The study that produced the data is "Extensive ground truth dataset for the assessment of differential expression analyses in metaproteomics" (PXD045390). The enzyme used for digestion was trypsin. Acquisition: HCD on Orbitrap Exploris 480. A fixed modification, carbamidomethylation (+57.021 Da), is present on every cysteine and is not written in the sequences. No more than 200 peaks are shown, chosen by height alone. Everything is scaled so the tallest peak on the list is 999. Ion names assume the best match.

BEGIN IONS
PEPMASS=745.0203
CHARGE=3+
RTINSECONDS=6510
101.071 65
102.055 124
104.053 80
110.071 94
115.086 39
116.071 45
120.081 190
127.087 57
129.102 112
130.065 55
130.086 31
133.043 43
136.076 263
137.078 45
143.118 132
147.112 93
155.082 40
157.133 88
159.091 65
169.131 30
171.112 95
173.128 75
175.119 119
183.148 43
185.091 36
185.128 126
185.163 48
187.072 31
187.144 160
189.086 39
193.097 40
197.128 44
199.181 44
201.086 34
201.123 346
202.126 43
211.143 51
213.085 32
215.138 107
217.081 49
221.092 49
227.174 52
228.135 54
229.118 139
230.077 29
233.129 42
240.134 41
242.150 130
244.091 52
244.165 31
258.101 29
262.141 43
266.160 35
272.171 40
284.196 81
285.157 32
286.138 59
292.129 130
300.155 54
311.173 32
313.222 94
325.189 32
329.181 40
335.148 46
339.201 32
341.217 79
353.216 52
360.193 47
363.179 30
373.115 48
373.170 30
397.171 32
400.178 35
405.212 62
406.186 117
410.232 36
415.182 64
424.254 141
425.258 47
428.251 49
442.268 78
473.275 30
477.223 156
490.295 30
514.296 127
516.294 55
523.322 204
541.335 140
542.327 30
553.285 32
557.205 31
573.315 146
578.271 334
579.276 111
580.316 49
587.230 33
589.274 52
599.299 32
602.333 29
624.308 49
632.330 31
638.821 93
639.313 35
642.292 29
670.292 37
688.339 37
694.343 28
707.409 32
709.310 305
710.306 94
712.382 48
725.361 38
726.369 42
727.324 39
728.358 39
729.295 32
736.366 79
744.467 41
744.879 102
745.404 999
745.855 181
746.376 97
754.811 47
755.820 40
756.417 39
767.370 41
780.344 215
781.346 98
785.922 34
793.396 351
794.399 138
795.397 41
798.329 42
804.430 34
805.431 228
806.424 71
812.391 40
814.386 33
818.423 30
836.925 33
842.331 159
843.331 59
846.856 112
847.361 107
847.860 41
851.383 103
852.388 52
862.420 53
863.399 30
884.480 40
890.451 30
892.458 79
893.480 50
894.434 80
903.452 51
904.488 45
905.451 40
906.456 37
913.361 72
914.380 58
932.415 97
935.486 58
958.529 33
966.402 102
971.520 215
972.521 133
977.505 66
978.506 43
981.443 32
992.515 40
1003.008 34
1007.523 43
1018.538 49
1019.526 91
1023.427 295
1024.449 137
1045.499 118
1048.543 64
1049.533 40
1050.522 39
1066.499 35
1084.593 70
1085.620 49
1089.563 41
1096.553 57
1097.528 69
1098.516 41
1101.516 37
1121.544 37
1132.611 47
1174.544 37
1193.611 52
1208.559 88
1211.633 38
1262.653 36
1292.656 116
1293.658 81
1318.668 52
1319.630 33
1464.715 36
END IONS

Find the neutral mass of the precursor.
2232.039 Da, found by subtracting 1.00728 from the m/z and multiplying the difference by 3.

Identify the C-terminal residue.
Arginine (R).

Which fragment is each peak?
[(175.119, "y1+"), (335.148, "y2+"), (406.186, "y3+"), (477.223, "y4+"), (578.271, "y5+"), (709.310, "y6+"), (780.344, "y7+"), (851.383, "y8+"), (966.402, "y9+"), (1023.427, "y10+"), (754.811, "y14++"), (798.329, "y15++"), (846.856, "y16++"), (185.128, "b2+"), (242.150, "b3+"), (341.217, "b4+"), (442.268, "b5+"), (541.335, "b6+"), (1097.528, "b11+"), (424.254, "b5-H2O+"), (523.322, "b6-H2O+"), (707.409, "b8-H2O+"), (157.133, "a2+"), (313.222, "a4+"), (244.091, "GDA internal"), (286.138, "IGD internal"), (373.115, "PDC internal"), (397.171, "PSPD internal"), (104.053, "immonium M"), (133.043, "immonium C(cam)"), (425.258, "b5-H2O+ iso1"), (579.276, "y5+ iso1"), (781.346, "y7+ iso1"), (847.361, "y16++ iso1"), (847.860, "y16++ iso2"), (852.388, "y8+ iso1")]

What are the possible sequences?
1. AIGVTVPSPDCIGDAAMTAACR: 99%

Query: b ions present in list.
b2, b3, b4, b5, b6 and b11.

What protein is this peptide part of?
Cellulose biosynthesis protein BcsN (RL1645, Q1MIS0, Rhizobium johnstonii), residues 290 to 311 (not unique: other genes encoding it, 6).

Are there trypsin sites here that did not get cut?
None were missed.